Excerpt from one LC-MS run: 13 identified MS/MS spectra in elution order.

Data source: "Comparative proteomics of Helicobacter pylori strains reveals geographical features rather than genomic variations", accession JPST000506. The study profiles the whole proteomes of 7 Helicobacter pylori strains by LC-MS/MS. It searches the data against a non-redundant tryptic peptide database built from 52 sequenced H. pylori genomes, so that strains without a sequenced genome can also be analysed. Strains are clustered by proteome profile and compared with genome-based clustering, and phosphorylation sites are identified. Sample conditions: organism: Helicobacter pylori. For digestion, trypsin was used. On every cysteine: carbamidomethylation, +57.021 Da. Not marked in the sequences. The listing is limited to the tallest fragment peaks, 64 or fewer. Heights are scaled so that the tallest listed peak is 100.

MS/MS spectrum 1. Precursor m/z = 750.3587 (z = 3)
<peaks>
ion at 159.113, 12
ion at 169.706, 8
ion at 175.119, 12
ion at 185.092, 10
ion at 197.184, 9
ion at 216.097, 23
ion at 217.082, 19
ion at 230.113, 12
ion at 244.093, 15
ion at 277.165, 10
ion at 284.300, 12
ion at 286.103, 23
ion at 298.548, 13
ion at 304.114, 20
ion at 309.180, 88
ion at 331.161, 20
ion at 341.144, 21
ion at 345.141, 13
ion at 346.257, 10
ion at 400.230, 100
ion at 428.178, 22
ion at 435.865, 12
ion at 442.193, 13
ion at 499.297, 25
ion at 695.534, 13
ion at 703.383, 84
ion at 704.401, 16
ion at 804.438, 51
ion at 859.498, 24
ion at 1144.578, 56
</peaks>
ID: TNETIDQTTTPDQTGFVPQR
Probability: 90%
Next best: -
Ions assigned:
<peaks>
ion at 159.113, 12 (?)
ion at 169.706, 8 (?)
ion at 175.119, 12 (y1)
ion at 185.092, 10 (?)
ion at 197.184, 9 (?)
ion at 216.097, 23 (b2)
ion at 217.082, 19 (?)
ion at 230.113, 12 (QT internal)
ion at 244.093, 15 (NE internal)
ion at 277.165, 10 (?)
ion at 284.300, 12 (?)
ion at 286.103, 23 (?)
ion at 298.548, 13 (?)
ion at 304.114, 20 (?)
ion at 309.180, 88 (?)
ion at 331.161, 20 (QTT internal)
ion at 341.144, 21 (PDQ internal)
ion at 345.141, 13 (b3)
ion at 346.257, 10 (?)
ion at 400.230, 100 (y3)
ion at 428.178, 22 (b4-H2O)
ion at 435.865, 12 (?)
ion at 442.193, 13 (TPDQ internal)
ion at 499.297, 25 (y4)
ion at 695.534, 13 (?)
ion at 703.383, 84 (y6)
ion at 704.401, 16 (?)
ion at 804.438, 51 (y7)
ion at 859.498, 24 (?)
ion at 1144.578, 56 (y10)
</peaks>

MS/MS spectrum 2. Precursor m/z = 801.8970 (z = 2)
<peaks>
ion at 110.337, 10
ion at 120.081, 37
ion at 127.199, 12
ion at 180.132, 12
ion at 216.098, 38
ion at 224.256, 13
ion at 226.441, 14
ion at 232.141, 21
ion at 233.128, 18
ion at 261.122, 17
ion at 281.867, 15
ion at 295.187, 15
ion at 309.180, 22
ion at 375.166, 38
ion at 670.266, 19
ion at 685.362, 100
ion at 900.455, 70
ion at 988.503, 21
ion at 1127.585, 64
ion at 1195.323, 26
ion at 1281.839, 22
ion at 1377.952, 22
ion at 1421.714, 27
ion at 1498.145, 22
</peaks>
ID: TNPYNLSQPLQDGR
Probability: 90%
Next best: -
Ions assigned:
<peaks>
ion at 110.337, 10 (?)
ion at 120.081, 37 (?)
ion at 127.199, 12 (?)
ion at 180.132, 12 (?)
ion at 216.098, 38 (b2)
ion at 224.256, 13 (?)
ion at 226.441, 14 (?)
ion at 232.141, 21 (y2)
ion at 233.128, 18 (PY-CO internal)
ion at 261.122, 17 (PY internal)
ion at 281.867, 15 (?)
ion at 295.187, 15 (?)
ion at 309.180, 22 (?)
ion at 375.166, 38 (NPY internal)
ion at 670.266, 19 (?)
ion at 685.362, 100 (y6)
ion at 900.455, 70 (y8)
ion at 988.503, 21 (?)
ion at 1127.585, 64 (y10)
ion at 1195.323, 26 (?)
ion at 1281.839, 22 (?)
ion at 1377.952, 22 (?)
ion at 1421.714, 27 (?)
ion at 1498.145, 22 (?)
</peaks>

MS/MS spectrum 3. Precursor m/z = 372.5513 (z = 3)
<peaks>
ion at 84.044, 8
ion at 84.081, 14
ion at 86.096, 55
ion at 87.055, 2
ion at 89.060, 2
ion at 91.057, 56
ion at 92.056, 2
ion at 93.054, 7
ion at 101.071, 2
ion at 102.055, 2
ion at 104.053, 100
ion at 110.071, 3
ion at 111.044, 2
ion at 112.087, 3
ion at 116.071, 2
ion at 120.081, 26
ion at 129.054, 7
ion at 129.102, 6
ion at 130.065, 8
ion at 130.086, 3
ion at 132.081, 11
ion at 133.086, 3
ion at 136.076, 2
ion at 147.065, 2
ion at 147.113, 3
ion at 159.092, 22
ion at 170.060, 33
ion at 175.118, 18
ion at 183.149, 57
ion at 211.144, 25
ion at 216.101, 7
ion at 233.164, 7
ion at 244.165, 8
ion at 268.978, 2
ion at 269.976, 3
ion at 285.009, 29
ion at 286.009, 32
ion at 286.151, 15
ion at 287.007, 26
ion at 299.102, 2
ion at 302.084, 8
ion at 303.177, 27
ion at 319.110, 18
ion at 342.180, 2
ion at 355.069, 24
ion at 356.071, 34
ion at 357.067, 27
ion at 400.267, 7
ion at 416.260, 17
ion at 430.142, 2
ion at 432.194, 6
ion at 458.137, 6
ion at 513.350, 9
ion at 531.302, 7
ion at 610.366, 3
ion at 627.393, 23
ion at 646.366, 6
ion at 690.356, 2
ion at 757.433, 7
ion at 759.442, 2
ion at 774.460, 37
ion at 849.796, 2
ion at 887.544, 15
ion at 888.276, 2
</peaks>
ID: MPLFNLRPK
Probability: 99%
Next best: -
Ions assigned:
<peaks>
ion at 84.044, 8 (?)
ion at 84.081, 14 (immonium K-NH3)
ion at 86.096, 55 (immonium L/I)
ion at 87.055, 2 (immonium N)
ion at 89.060, 2 (?)
ion at 91.057, 56 (?)
ion at 92.056, 2 (?)
ion at 93.054, 7 (?)
ion at 101.071, 2 (?)
ion at 102.055, 2 (?)
ion at 104.053, 100 (immonium M)
ion at 110.071, 3 (?)
ion at 111.044, 2 (?)
ion at 112.087, 3 (immonium R-NH3)
ion at 116.071, 2 (?)
ion at 120.081, 26 (immonium F)
ion at 129.054, 7 (?)
ion at 129.102, 6 (y1-H2O)
ion at 130.065, 8 (?)
ion at 130.086, 3 (y1-NH3)
ion at 132.081, 11 (?)
ion at 133.086, 3 (?)
ion at 136.076, 2 (?)
ion at 147.065, 2 (?)
ion at 147.113, 3 (y1)
ion at 159.092, 22 (?)
ion at 170.060, 33 (?)
ion at 175.118, 18 (?)
ion at 183.149, 57 (?)
ion at 211.144, 25 (?)
ion at 216.101, 7 (?)
ion at 233.164, 7 (?)
ion at 244.165, 8 (y2)
ion at 268.978, 2 (?)
ion at 269.976, 3 (?)
ion at 285.009, 29 (?)
ion at 286.009, 32 (?)
ion at 286.151, 15 (?)
ion at 287.007, 26 (?)
ion at 299.102, 2 (?)
ion at 302.084, 8 (?)
ion at 303.177, 27 (?)
ion at 319.110, 18 (?)
ion at 342.180, 2 (b3)
ion at 355.069, 24 (?)
ion at 356.071, 34 (?)
ion at 357.067, 27 (?)
ion at 400.267, 7 (y3)
ion at 416.260, 17 (?)
ion at 430.142, 2 (?)
ion at 432.194, 6 (?)
ion at 458.137, 6 (?)
ion at 513.350, 9 (y4)
ion at 531.302, 7 (FNLR internal)
ion at 610.366, 3 (y5-NH3)
ion at 627.393, 23 (y5)
ion at 646.366, 6 (?)
ion at 690.356, 2 (?)
ion at 757.433, 7 (y6-NH3)
ion at 759.442, 2 (?)
ion at 774.460, 37 (y6)
ion at 849.796, 2 (?)
ion at 887.544, 15 (y7)
ion at 888.276, 2 (?)
</peaks>

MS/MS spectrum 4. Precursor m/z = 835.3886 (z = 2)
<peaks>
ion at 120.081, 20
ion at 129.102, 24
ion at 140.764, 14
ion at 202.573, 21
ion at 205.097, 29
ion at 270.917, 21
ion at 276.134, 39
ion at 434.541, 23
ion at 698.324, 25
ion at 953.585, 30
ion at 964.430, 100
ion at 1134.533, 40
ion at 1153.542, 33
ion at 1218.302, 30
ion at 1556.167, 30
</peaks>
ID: GFALM[+15.9949]GIGEATGEDSAK
Probability: 90%
Next best: -
Ions assigned:
<peaks>
ion at 120.081, 20 (immonium F)
ion at 129.102, 24 (y1-H2O)
ion at 140.764, 14 (?)
ion at 202.573, 21 (?)
ion at 205.097, 29 (b2)
ion at 270.917, 21 (?)
ion at 276.134, 39 (b3)
ion at 434.541, 23 (?)
ion at 698.324, 25 (?)
ion at 953.585, 30 (?)
ion at 964.430, 100 (y10)
ion at 1134.533, 40 (y12)
ion at 1153.542, 33 (?)
ion at 1218.302, 30 (?)
ion at 1556.167, 30 (?)
</peaks>

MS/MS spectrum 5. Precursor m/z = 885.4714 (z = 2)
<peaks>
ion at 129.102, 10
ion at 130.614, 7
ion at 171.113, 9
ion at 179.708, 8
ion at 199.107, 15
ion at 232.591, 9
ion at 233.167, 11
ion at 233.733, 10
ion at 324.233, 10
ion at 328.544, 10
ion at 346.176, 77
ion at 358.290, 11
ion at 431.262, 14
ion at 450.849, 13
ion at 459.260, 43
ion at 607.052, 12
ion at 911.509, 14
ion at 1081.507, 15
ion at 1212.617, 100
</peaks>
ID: TPFIVPTHTLCLNEK
Probability: 90%
Next best: -
Ions assigned:
<peaks>
ion at 129.102, 10 (y1-H2O)
ion at 130.614, 7 (?)
ion at 171.113, 9 (a2)
ion at 179.708, 8 (?)
ion at 199.107, 15 (b2)
ion at 232.591, 9 (?)
ion at 233.167, 11 (?)
ion at 233.733, 10 (?)
ion at 324.233, 10 (?)
ion at 328.544, 10 (?)
ion at 346.176, 77 (b3)
ion at 358.290, 11 (?)
ion at 431.262, 14 (a4)
ion at 450.849, 13 (?)
ion at 459.260, 43 (b4)
ion at 607.052, 12 (?)
ion at 911.509, 14 (?)
ion at 1081.507, 15 (?)
ion at 1212.617, 100 (y10)
</peaks>

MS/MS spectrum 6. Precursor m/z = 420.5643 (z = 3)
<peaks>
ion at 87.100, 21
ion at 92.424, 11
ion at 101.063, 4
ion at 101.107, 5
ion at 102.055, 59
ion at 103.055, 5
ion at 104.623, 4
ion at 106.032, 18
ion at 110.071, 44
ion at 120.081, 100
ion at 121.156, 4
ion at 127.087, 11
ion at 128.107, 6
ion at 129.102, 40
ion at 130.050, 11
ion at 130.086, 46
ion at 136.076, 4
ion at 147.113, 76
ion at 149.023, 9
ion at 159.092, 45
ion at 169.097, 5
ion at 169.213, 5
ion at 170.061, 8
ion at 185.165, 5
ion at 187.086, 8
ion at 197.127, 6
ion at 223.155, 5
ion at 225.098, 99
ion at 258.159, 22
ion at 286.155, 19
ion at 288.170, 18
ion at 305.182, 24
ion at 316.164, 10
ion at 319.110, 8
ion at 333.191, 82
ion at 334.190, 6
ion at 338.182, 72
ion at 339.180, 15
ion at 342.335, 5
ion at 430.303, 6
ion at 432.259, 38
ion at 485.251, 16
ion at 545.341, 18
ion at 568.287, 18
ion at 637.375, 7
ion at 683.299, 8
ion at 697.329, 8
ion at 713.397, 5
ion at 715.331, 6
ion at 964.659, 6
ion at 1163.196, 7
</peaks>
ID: SHIFTEIVWK
Probability: 99%
Next best: -
Ions assigned:
<peaks>
ion at 87.100, 21 (?)
ion at 92.424, 11 (?)
ion at 101.063, 4 (?)
ion at 101.107, 5 (immonium K)
ion at 102.055, 59 (immonium E)
ion at 103.055, 5 (?)
ion at 104.623, 4 (?)
ion at 106.032, 18 (?)
ion at 110.071, 44 (immonium H)
ion at 120.081, 100 (immonium F)
ion at 121.156, 4 (?)
ion at 127.087, 11 (?)
ion at 128.107, 6 (?)
ion at 129.102, 40 (y1-H2O)
ion at 130.050, 11 (?)
ion at 130.086, 46 (y1-NH3)
ion at 136.076, 4 (?)
ion at 147.113, 76 (y1)
ion at 149.023, 9 (?)
ion at 159.092, 45 (immonium W)
ion at 169.097, 5 (?)
ion at 169.213, 5 (?)
ion at 170.061, 8 (?)
ion at 185.165, 5 (?)
ion at 187.086, 8 (?)
ion at 197.127, 6 (?)
ion at 223.155, 5 (?)
ion at 225.098, 99 (b2)
ion at 258.159, 22 (VW-CO internal)
ion at 286.155, 19 (VW internal)
ion at 288.170, 18 (?)
ion at 305.182, 24 (?)
ion at 316.164, 10 (y2-NH3)
ion at 319.110, 8 (?)
ion at 333.191, 82 (y2)
ion at 334.190, 6 (?)
ion at 338.182, 72 (b3)
ion at 339.180, 15 (?)
ion at 342.335, 5 (?)
ion at 430.303, 6 (?)
ion at 432.259, 38 (y3)
ion at 485.251, 16 (b4)
ion at 545.341, 18 (y4)
ion at 568.287, 18 (b5-H2O)
ion at 637.375, 7 (?)
ion at 683.299, 8 (?)
ion at 697.329, 8 (b6-H2O)
ion at 713.397, 5 (?)
ion at 715.331, 6 (b6)
ion at 964.659, 6 (?)
ion at 1163.196, 7 (?)
</peaks>

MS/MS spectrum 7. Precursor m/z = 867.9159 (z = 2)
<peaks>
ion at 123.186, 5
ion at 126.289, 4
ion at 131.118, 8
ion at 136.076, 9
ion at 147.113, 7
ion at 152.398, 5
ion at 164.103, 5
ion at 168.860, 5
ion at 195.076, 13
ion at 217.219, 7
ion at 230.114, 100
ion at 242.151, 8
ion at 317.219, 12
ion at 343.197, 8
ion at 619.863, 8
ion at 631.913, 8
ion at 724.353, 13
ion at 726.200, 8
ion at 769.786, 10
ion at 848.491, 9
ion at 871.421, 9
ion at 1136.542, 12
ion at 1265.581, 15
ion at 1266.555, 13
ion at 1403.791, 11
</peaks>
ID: TQLQETYFYEDGLK
Probability: 90%
Next best: -
Ions assigned:
<peaks>
ion at 123.186, 5 (?)
ion at 126.289, 4 (?)
ion at 131.118, 8 (?)
ion at 136.076, 9 (immonium Y)
ion at 147.113, 7 (y1)
ion at 152.398, 5 (?)
ion at 164.103, 5 (?)
ion at 168.860, 5 (?)
ion at 195.076, 13 (?)
ion at 217.219, 7 (?)
ion at 230.114, 100 (b2)
ion at 242.151, 8 (QL internal)
ion at 317.219, 12 (y3)
ion at 343.197, 8 (b3)
ion at 619.863, 8 (?)
ion at 631.913, 8 (?)
ion at 724.353, 13 (y6)
ion at 726.200, 8 (?)
ion at 769.786, 10 (?)
ion at 848.491, 9 (?)
ion at 871.421, 9 (y7)
ion at 1136.542, 12 (?)
ion at 1265.581, 15 (?)
ion at 1266.555, 13 (?)
ion at 1403.791, 11 (?)
</peaks>

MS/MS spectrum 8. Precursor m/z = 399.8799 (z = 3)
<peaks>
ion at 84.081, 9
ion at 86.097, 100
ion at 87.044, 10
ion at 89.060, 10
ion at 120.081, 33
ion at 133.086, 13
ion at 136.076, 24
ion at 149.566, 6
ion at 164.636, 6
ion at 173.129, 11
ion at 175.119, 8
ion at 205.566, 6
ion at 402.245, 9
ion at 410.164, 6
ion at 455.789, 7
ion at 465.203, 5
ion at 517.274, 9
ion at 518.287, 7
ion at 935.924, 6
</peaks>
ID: YFVTGLDNLR
Probability: 90%
Next best: -
Ions assigned:
<peaks>
ion at 84.081, 9 (?)
ion at 86.097, 100 (immonium L/I)
ion at 87.044, 10 (?)
ion at 89.060, 10 (?)
ion at 120.081, 33 (immonium F)
ion at 133.086, 13 (?)
ion at 136.076, 24 (immonium Y)
ion at 149.566, 6 (?)
ion at 164.636, 6 (?)
ion at 173.129, 11 (?)
ion at 175.119, 8 (y1)
ion at 205.566, 6 (?)
ion at 402.245, 9 (y3)
ion at 410.164, 6 (?)
ion at 455.789, 7 (?)
ion at 465.203, 5 (?)
ion at 517.274, 9 (y4)
ion at 518.287, 7 (?)
ion at 935.924, 6 (?)
</peaks>

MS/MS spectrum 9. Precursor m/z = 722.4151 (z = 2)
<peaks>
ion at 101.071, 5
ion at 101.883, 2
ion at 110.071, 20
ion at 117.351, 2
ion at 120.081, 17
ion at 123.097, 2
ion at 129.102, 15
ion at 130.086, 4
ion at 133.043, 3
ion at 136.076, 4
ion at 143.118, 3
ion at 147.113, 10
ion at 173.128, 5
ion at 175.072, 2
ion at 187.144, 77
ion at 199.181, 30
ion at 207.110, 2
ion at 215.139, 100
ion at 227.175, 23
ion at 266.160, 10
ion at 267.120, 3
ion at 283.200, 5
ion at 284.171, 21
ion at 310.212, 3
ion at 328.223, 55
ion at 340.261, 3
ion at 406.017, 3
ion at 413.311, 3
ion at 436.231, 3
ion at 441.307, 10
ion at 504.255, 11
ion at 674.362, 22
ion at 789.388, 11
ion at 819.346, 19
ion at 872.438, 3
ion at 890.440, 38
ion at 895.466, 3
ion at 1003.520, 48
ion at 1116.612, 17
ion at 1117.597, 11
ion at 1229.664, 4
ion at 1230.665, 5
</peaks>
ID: TLLIITDGIGYHK
Probability: 99%
Next best: -
Ions assigned:
<peaks>
ion at 101.071, 5 (?)
ion at 101.883, 2 (?)
ion at 110.071, 20 (immonium H)
ion at 117.351, 2 (?)
ion at 120.081, 17 (?)
ion at 123.097, 2 (?)
ion at 129.102, 15 (y1-H2O)
ion at 130.086, 4 (y1-NH3)
ion at 133.043, 3 (?)
ion at 136.076, 4 (immonium Y)
ion at 143.118, 3 (?)
ion at 147.113, 10 (y1)
ion at 173.128, 5 (?)
ion at 175.072, 2 (?)
ion at 187.144, 77 (a2)
ion at 199.181, 30 (LL-CO internal)
ion at 207.110, 2 (?)
ion at 215.139, 100 (b2)
ion at 227.175, 23 (LL internal)
ion at 266.160, 10 (y2-H2O)
ion at 267.120, 3 (?)
ion at 283.200, 5 (?)
ion at 284.171, 21 (y2)
ion at 310.212, 3 (b3-H2O)
ion at 328.223, 55 (b3)
ion at 340.261, 3 (LLI internal)
ion at 406.017, 3 (?)
ion at 413.311, 3 (a4)
ion at 436.231, 3 (?)
ion at 441.307, 10 (b4)
ion at 504.255, 11 (y4)
ion at 674.362, 22 (y6)
ion at 789.388, 11 (y7)
ion at 819.346, 19 (?)
ion at 872.438, 3 (?)
ion at 890.440, 38 (y8)
ion at 895.466, 3 (?)
ion at 1003.520, 48 (y9)
ion at 1116.612, 17 (y10)
ion at 1117.597, 11 (?)
ion at 1229.664, 4 (?)
ion at 1230.665, 5 (?)
</peaks>

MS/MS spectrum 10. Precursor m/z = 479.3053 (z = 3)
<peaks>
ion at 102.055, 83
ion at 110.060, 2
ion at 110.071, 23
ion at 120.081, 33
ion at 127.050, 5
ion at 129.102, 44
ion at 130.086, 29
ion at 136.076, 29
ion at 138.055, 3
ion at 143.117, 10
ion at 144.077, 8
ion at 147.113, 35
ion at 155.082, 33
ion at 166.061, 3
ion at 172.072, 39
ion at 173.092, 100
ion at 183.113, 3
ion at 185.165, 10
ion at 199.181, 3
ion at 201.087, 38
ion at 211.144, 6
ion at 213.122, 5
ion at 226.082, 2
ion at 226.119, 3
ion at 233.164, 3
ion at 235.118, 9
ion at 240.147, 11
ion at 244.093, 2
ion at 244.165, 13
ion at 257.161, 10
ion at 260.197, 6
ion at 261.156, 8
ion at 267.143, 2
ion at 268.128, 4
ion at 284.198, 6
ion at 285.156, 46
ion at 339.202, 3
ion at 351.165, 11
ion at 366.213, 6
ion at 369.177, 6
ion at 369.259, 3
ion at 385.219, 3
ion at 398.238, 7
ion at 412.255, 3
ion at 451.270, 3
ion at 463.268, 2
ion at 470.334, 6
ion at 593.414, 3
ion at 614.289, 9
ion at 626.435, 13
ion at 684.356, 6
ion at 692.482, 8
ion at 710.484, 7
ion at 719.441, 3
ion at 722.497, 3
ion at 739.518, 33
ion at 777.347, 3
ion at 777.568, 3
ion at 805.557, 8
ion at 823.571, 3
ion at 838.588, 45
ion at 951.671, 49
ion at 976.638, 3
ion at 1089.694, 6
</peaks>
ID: AENGLLVIRPLIK
Probability: 99%
Next best: -
Ions assigned:
<peaks>
ion at 102.055, 83 (immonium E)
ion at 110.060, 2 (?)
ion at 110.071, 23 (?)
ion at 120.081, 33 (?)
ion at 127.050, 5 (?)
ion at 129.102, 44 (y1-H2O)
ion at 130.086, 29 (y1-NH3)
ion at 136.076, 29 (?)
ion at 138.055, 3 (?)
ion at 143.117, 10 (?)
ion at 144.077, 8 (?)
ion at 147.113, 35 (y1)
ion at 155.082, 33 (?)
ion at 166.061, 3 (?)
ion at 172.072, 39 (?)
ion at 173.092, 100 (a2)
ion at 183.113, 3 (?)
ion at 185.165, 10 (?)
ion at 199.181, 3 (?)
ion at 201.087, 38 (b2)
ion at 211.144, 6 (?)
ion at 213.122, 5 (?)
ion at 226.082, 2 (?)
ion at 226.119, 3 (?)
ion at 233.164, 3 (?)
ion at 235.118, 9 (?)
ion at 240.147, 11 (?)
ion at 244.093, 2 (?)
ion at 244.165, 13 (?)
ion at 257.161, 10 (?)
ion at 260.197, 6 (y2)
ion at 261.156, 8 (?)
ion at 267.143, 2 (?)
ion at 268.128, 4 (?)
ion at 284.198, 6 (GLL internal)
ion at 285.156, 46 (NGL internal)
ion at 339.202, 3 (?)
ion at 351.165, 11 (?)
ion at 366.213, 6 (?)
ion at 369.177, 6 (?)
ion at 369.259, 3 (VIR internal)
ion at 385.219, 3 (?)
ion at 398.238, 7 (NGLL internal)
ion at 412.255, 3 (?)
ion at 451.270, 3 (?)
ion at 463.268, 2 (?)
ion at 470.334, 6 (y4)
ion at 593.414, 3 (?)
ion at 614.289, 9 (?)
ion at 626.435, 13 (y5)
ion at 684.356, 6 (?)
ion at 692.482, 8 (?)
ion at 710.484, 7 (?)
ion at 719.441, 3 (?)
ion at 722.497, 3 (y6-NH3)
ion at 739.518, 33 (y6)
ion at 777.347, 3 (?)
ion at 777.568, 3 (?)
ion at 805.557, 8 (?)
ion at 823.571, 3 (?)
ion at 838.588, 45 (y7)
ion at 951.671, 49 (y8)
ion at 976.638, 3 (?)
ion at 1089.694, 6 (?)
</peaks>

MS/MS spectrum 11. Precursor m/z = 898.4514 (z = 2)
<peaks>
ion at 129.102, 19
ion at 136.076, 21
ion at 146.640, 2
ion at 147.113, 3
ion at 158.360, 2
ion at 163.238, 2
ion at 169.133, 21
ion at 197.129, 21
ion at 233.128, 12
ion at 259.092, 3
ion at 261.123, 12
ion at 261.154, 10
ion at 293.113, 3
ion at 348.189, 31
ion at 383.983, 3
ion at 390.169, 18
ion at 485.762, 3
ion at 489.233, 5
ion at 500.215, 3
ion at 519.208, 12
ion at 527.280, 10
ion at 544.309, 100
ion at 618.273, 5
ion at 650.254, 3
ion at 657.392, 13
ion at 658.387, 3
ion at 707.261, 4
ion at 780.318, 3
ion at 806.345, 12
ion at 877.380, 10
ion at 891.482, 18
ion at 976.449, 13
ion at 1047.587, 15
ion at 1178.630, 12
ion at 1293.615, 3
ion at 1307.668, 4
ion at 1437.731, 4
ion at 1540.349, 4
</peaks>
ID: VPYEEMGVAYIPVSNK
Probability: 99%
Next best: -
Ions assigned:
<peaks>
ion at 129.102, 19 (y1-H2O)
ion at 136.076, 21 (immonium Y)
ion at 146.640, 2 (?)
ion at 147.113, 3 (y1)
ion at 158.360, 2 (?)
ion at 163.238, 2 (?)
ion at 169.133, 21 (a2)
ion at 197.129, 21 (b2)
ion at 233.128, 12 (PY-CO internal)
ion at 259.092, 3 (EE internal)
ion at 261.123, 12 (PY internal)
ion at 261.154, 10 (y2)
ion at 293.113, 3 (YE internal)
ion at 348.189, 31 (y3)
ion at 383.983, 3 (?)
ion at 390.169, 18 (PYE internal)
ion at 485.762, 3 (?)
ion at 489.233, 5 (b4)
ion at 500.215, 3 (?)
ion at 519.208, 12 (PYEE internal)
ion at 527.280, 10 (y5-NH3)
ion at 544.309, 100 (y5)
ion at 618.273, 5 (b5)
ion at 650.254, 3 (PYEEM internal)
ion at 657.392, 13 (y6)
ion at 658.387, 3 (?)
ion at 707.261, 4 (?)
ion at 780.318, 3 (?)
ion at 806.345, 12 (b7)
ion at 877.380, 10 (?)
ion at 891.482, 18 (y8)
ion at 976.449, 13 (b9)
ion at 1047.587, 15 (y10)
ion at 1178.630, 12 (y11)
ion at 1293.615, 3 (?)
ion at 1307.668, 4 (y12)
ion at 1437.731, 4 (?)
ion at 1540.349, 4 (?)
</peaks>

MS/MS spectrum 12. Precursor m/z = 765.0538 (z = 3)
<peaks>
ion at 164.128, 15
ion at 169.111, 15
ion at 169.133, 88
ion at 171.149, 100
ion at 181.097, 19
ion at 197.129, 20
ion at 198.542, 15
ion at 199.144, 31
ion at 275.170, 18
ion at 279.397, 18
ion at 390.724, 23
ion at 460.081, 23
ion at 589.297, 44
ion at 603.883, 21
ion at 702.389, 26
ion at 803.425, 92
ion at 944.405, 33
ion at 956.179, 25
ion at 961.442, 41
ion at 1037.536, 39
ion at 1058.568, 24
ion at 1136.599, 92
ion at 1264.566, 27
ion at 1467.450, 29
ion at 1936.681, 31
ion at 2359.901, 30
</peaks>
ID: VVYDQNNQPVVSFTLDAQGAK
Probability: 90%
Next best: -
Ions assigned:
<peaks>
ion at 164.128, 15 (?)
ion at 169.111, 15 (?)
ion at 169.133, 88 (PV-CO internal)
ion at 171.149, 100 (a2)
ion at 181.097, 19 (?)
ion at 197.129, 20 (PV internal)
ion at 198.542, 15 (?)
ion at 199.144, 31 (b2)
ion at 275.170, 18 (y3)
ion at 279.397, 18 (?)
ion at 390.724, 23 (?)
ion at 460.081, 23 (?)
ion at 589.297, 44 (y6)
ion at 603.883, 21 (?)
ion at 702.389, 26 (y7)
ion at 803.425, 92 (y8)
ion at 944.405, 33 (b8-NH3)
ion at 956.179, 25 (?)
ion at 961.442, 41 (b8)
ion at 1037.536, 39 (y10)
ion at 1058.568, 24 (?)
ion at 1136.599, 92 (y11)
ion at 1264.566, 27 (?)
ion at 1467.450, 29 (?)
ion at 1936.681, 31 (?)
ion at 2359.901, 30 (?)
</peaks>

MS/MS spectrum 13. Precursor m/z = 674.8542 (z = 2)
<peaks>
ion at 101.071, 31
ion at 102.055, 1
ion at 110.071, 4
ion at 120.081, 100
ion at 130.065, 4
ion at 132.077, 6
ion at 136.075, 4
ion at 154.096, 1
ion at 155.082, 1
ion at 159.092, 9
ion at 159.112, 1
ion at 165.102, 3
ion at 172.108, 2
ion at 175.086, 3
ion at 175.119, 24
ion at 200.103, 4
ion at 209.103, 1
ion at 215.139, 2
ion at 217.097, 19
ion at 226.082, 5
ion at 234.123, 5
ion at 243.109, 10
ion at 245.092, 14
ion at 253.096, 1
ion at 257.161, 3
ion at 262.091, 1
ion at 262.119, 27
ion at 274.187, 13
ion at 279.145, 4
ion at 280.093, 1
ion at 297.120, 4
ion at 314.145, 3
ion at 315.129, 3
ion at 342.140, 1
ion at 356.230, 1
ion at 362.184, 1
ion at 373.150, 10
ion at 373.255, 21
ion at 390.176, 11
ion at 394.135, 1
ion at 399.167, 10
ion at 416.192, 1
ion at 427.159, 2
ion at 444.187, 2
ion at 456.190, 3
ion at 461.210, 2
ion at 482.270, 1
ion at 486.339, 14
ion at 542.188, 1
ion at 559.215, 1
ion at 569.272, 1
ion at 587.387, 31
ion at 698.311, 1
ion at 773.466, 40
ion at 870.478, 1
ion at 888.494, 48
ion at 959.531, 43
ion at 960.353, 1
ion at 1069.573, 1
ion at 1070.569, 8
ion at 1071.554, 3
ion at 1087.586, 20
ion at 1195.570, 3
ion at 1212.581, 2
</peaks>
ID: FNQADWTIVVR
Probability: 99%
Next best: -
Ions assigned:
<peaks>
ion at 101.071, 31 (immonium Q)
ion at 102.055, 1 (?)
ion at 110.071, 4 (?)
ion at 120.081, 100 (immonium F)
ion at 130.065, 4 (?)
ion at 132.077, 6 (?)
ion at 136.075, 4 (?)
ion at 154.096, 1 (?)
ion at 155.082, 1 (?)
ion at 159.092, 9 (immonium W)
ion at 159.112, 1 (?)
ion at 165.102, 3 (?)
ion at 172.108, 2 (QA-CO internal)
ion at 175.086, 3 (?)
ion at 175.119, 24 (y1)
ion at 200.103, 4 (QA internal)
ion at 209.103, 1 (?)
ion at 215.139, 2 (TI internal)
ion at 217.097, 19 (?)
ion at 226.082, 5 (?)
ion at 234.123, 5 (a2)
ion at 243.109, 10 (NQ internal)
ion at 245.092, 14 (b2-NH3)
ion at 253.096, 1 (?)
ion at 257.161, 3 (y2-NH3)
ion at 262.091, 1 (?)
ion at 262.119, 27 (b2)
ion at 274.187, 13 (y2)
ion at 279.145, 4 (?)
ion at 280.093, 1 (?)
ion at 297.120, 4 (?)
ion at 314.145, 3 (NQA internal)
ion at 315.129, 3 (QAD internal)
ion at 342.140, 1 (?)
ion at 356.230, 1 (y3-NH3)
ion at 362.184, 1 (a3)
ion at 373.150, 10 (b3-NH3)
ion at 373.255, 21 (y3)
ion at 390.176, 11 (b3)
ion at 394.135, 1 (?)
ion at 399.167, 10 (?)
ion at 416.192, 1 (?)
ion at 427.159, 2 (?)
ion at 444.187, 2 (b4-NH3)
ion at 456.190, 3 (?)
ion at 461.210, 2 (b4)
ion at 482.270, 1 (?)
ion at 486.339, 14 (y4)
ion at 542.188, 1 (?)
ion at 559.215, 1 (b5-NH3)
ion at 569.272, 1 (?)
ion at 587.387, 31 (y5)
ion at 698.311, 1 (?)
ion at 773.466, 40 (y6)
ion at 870.478, 1 (y7-H2O)
ion at 888.494, 48 (y7)
ion at 959.531, 43 (y8)
ion at 960.353, 1 (?)
ion at 1069.573, 1 (y9-H2O)
ion at 1070.569, 8 (y9-NH3)
ion at 1071.554, 3 (?)
ion at 1087.586, 20 (y9)
ion at 1195.570, 3 (?)
ion at 1212.581, 2 (?)
</peaks>